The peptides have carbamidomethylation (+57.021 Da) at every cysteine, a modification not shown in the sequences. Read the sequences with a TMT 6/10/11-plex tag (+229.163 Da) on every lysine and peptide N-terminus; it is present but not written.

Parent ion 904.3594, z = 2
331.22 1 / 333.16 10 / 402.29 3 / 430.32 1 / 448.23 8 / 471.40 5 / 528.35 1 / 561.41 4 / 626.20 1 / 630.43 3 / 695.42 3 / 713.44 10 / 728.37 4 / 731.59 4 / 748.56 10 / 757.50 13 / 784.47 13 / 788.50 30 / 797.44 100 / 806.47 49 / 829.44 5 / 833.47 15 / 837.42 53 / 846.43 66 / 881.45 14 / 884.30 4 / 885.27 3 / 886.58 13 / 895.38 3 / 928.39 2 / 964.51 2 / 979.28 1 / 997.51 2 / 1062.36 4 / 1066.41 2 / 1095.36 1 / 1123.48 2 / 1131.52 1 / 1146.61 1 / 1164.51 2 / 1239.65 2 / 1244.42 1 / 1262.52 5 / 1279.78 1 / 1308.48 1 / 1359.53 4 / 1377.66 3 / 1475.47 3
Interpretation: TAS(ph)GSS(ph)VTS(ph)LDGTR, probability 75%; else TAS(ph)GSS(ph)VT(ph)SLDGTR, probability 15%
Too few site-determining ions to place the modification firmly.
Organism: Homo sapiens; Precursor neutral mass: 1806.704 Da
Marked peaks (first sequence): 881.45 -> b7-H3PO4 | 713.44 -> b5 | 333.16 -> y3 | 448.23 -> y4 | 1262.52 -> b10-H3PO4 | 829.44 -> y7 | 471.40 -> b3-H3PO4 | 728.37 -> y6 | 561.41 -> y5 | 731.59 -> y7-H3PO4 | 1062.36 -> b8-H2O | 630.43 -> y6-H3PO4 | 1475.47 -> b11 | 1377.66 -> b11-H3PO4 | 402.29 -> b2 | 895.38 -> prec-H2O^2+ | 695.42 -> b5-H2O | 1239.65 -> y11 | 1164.51 -> y10-H2O | 997.51 -> y9-H3PO4 | 928.39 -> y8 | 1308.48 -> y12-H3PO4 | 528.35 -> b4-H3PO4

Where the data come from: The sample was prepared from Homo sapiens. RIPA lysis, FASP trypsin/LysC digestion, TMT10-plex labelling, TiO2 and Fe-NTA phosphopeptide enrichment, basic pH RP fractionation into 18 super-fractions, nanoLC C18, Orbitrap Fusion Lumos SPS-MS3. Recorded for this sample: strain: ALL-5 primary acute lymphoblastic leukemia cells; material: cells (G1 phase, elutriated); health: acute lymphoblastic leukemia; medium: Iscove's Modified Dulbecco's Medium with supplements; extract: phosphopeptide enriched (TiO2 and Fe-NTA). Digest: trypsin. What were the spectra measured on? Orbitrap Fusion Lumos. MS2 resolution: low (0.5 m/z tolerance).